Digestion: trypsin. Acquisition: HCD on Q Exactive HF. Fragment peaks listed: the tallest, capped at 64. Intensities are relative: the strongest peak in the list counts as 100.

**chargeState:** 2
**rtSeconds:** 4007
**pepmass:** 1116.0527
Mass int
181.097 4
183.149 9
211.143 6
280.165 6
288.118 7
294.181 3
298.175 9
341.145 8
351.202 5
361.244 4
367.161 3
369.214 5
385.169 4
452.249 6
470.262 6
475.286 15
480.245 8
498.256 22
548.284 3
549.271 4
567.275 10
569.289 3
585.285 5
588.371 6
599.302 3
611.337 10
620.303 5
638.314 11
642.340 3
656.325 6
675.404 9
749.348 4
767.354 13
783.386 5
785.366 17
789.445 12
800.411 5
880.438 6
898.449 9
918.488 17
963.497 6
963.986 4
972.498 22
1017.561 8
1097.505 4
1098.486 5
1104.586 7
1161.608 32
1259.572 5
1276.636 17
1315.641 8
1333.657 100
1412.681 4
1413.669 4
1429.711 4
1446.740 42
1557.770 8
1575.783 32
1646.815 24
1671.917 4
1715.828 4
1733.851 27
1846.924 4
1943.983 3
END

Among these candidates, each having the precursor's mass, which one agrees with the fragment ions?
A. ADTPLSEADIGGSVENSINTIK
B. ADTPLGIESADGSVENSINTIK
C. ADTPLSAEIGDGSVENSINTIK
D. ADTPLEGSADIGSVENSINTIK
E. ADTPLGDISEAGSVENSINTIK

The answer is C, ADTPLSAEIGDGSVENSINTIK.

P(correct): 99%
Fragment annotation: 183.149 -> int PL-CO, 211.143 -> int PL, 280.165 -> int PLS-H2O, 288.118 -> b(3), 298.175 -> int PLS, 361.244 -> y(3), 367.161 -> b(4)-H2O, 369.214 -> int PLSA, 385.169 -> b(4), 470.262 -> a(5), 475.286 -> y(4), 480.245 -> b(5)-H2O, 498.256 -> b(5), 567.275 -> b(6)-H2O, 585.285 -> b(6), 588.371 -> y(5), 611.337 -> int PLSAEI, 638.314 -> b(7)-H2O, 656.325 -> b(7), 675.404 -> y(6), 767.354 -> b(8)-H2O, 785.366 -> b(8), 789.445 -> y(7), 880.438 -> b(9)-H2O, 898.449 -> b(9), 918.488 -> y(8), 963.497 -> y(19)-H2O^2, 963.986 -> y(19)-NH3^2, 972.498 -> y(19)^2, 1017.561 -> y(9), 1104.586 -> y(10), 1161.608 -> y(11), 1276.636 -> y(12), 1315.641 -> y(13)-H2O, 1333.657 -> y(13), 1429.711 -> y(14)-NH3, 1446.740 -> y(14), 1557.770 -> y(15)-H2O, 1575.783 -> y(15), 1646.815 -> y(16), 1715.828 -> y(17)-H2O, 1733.851 -> y(17), 1846.924 -> y(18), 1943.983 -> y(19)